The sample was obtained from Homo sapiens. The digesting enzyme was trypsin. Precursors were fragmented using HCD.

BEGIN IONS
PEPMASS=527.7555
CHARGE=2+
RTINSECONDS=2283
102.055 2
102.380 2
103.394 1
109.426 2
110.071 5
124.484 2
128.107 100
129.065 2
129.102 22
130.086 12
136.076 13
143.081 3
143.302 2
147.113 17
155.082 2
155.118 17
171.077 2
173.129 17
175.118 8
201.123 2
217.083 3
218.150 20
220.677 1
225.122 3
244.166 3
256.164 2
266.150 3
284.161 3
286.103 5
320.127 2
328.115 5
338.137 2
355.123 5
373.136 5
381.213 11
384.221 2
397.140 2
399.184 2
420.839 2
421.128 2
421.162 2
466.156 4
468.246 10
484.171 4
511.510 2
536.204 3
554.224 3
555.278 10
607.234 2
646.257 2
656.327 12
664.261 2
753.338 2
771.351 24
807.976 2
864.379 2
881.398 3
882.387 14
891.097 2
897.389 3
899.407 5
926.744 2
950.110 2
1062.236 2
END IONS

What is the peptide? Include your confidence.
(+42.01)-LQDTSSYAK
Chance of being right: 0.99

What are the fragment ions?
* 147.113 = y1
* 218.150 = y2
* 381.213 = y3
* 468.246 = y4
* 555.278 = y5
* 656.327 = y6
* 771.351 = y7
* 899.407 = y8
* 284.161 = b2
* 399.184 = b3
* 129.102 = y1-H2O
* 130.086 = y1-NH3
* 201.123 = y2-NH3
* 753.338 = y7-H2O
* 881.398 = y8-H2O
* 882.387 = y8-NH3
* 266.150 = b2-H2O
* 128.107 = a1
* 256.164 = a2
* 217.083 = DT internal
* 338.137 = SSY internal
* 136.076 = immonium Y